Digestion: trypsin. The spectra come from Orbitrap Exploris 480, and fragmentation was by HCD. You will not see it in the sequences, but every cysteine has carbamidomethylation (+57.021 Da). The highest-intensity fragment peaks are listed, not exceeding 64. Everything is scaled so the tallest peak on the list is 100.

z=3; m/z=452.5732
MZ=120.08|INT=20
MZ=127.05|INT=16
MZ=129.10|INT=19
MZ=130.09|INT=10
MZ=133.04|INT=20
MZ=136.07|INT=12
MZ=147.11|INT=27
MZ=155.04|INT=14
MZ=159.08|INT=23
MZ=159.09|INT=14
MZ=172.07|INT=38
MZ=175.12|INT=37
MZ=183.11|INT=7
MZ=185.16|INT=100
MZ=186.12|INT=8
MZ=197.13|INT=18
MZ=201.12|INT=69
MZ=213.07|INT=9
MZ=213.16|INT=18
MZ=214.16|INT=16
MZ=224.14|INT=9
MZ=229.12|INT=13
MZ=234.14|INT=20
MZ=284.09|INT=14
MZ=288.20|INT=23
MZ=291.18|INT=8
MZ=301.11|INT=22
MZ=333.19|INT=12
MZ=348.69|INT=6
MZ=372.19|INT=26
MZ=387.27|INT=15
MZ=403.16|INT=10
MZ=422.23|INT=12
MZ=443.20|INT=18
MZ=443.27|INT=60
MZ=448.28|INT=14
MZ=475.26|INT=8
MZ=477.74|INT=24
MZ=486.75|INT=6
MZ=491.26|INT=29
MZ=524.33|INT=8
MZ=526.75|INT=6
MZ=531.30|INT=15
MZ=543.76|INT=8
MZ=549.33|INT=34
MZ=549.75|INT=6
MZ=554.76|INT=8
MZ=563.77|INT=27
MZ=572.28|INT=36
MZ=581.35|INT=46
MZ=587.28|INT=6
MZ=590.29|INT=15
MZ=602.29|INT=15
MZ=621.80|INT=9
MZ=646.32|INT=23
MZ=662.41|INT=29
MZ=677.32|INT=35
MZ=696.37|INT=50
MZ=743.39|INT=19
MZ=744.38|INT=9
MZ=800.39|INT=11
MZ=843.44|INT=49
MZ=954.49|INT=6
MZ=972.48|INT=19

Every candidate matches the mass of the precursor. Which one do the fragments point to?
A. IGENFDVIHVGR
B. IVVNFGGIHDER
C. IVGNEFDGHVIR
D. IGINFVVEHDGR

(C)
Per candidate, the matched b and y ions number 4 for A, 4 for B, 16 for C and 2 for D.

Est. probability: 99%
Peak annotations: 175.12: y1, 288.20: y2, 387.27: y3, 524.33: y4, 581.35: y5, 291.18: y5^2, 696.37: y6, 348.69: y6^2, 843.44: y7, 422.23: y7^2, 972.48: y8, 486.75: y8^2, 543.76: y9^2, 572.28: y10^2, 621.80: y11^2, 213.16: b2, 954.49: y8-H2O, 477.74: y8-H2O^2, 563.77: y10-NH3^2, 185.16: a2, 301.11: int GNE, 120.08: imm. F